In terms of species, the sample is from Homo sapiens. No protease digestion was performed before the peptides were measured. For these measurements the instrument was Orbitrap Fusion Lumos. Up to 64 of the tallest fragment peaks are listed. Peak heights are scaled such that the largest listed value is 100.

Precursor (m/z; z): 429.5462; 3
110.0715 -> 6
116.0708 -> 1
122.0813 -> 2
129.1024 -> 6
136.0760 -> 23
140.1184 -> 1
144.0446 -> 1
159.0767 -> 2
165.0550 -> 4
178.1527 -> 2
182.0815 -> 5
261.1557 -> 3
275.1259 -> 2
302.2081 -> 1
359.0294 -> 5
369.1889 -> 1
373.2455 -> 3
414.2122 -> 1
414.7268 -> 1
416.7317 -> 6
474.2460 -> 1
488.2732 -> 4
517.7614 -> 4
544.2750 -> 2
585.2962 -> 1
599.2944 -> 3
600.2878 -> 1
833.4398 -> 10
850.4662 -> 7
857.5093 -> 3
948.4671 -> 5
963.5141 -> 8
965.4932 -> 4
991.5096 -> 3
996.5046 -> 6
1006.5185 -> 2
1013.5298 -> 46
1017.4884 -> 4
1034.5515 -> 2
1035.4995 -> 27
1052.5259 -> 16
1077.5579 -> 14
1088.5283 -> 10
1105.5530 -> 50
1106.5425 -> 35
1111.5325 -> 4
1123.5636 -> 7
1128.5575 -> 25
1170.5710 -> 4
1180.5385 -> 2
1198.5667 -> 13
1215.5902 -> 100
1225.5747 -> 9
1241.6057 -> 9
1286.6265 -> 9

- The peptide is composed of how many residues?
  It contains 10 residues.

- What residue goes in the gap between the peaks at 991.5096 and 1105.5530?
  The gap is 114.0434, which matches asparagine (N), residue mass 114.0429.

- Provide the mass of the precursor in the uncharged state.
  The calculation (m/z − 1.00728) × 3 returns 1285.617 Da.

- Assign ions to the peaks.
  y_1: 182.0815
y_7: 1013.5298
y_8: 1128.5575
y_9: 1215.5902
b_2: 159.0767
b_7(2+): 414.7268
b_8: 991.5096
b_9: 1105.5530
y_7-NH3: 996.5046
y_8-NH3: 1111.5325
y_9-NH3: 1198.5667
y_9-H2O(2+): 599.2944
b_9-NH3: 1088.5283
b_9-H2O(2+): 544.2750
a_8: 963.5141
a_9: 1077.5579
p: 1286.6265
imm. Y: 136.0760

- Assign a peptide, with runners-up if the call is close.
  ASDKRRNYNY - very strong, 99%

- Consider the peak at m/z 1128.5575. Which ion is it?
  That's y_8 at m/z 1128.5575, in other words the last 8 residues (DKRRNYNY), charge 1+.